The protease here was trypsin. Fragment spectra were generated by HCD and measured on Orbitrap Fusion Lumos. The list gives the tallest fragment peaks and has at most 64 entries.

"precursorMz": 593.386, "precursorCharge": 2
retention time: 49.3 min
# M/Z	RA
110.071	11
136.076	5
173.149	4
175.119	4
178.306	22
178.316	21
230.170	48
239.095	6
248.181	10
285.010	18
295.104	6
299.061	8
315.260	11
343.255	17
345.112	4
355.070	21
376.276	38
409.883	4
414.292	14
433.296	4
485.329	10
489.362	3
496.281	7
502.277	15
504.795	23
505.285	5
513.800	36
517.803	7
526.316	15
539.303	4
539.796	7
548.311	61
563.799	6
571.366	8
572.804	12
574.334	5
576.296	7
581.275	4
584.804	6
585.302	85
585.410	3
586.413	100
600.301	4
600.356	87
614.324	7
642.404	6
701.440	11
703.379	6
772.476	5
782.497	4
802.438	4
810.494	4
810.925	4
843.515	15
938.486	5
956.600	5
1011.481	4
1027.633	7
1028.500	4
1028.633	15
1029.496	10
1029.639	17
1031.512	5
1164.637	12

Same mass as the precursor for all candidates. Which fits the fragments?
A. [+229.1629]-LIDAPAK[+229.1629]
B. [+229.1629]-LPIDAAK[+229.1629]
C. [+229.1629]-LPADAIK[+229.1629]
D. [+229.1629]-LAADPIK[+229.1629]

Answer D: [+229.1629]-LAADPIK[+229.1629]. The number of matched b and y ions is 6 for A, 4 for B, 5 for C and 11 for D.

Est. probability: 0.99
Explained peaks: y3+ = 586.413; b4+ = 600.356; cleaved tag = 230.170; y1+ = 376.276; b1+ = 343.255; y6+ = 843.515; b2+ = 414.292; y4+ = 701.440; a1+ = 315.260; b3+ = 485.329; y5+ = 772.476; b6+ = 810.494; a6+ = 782.497; y2+ = 489.362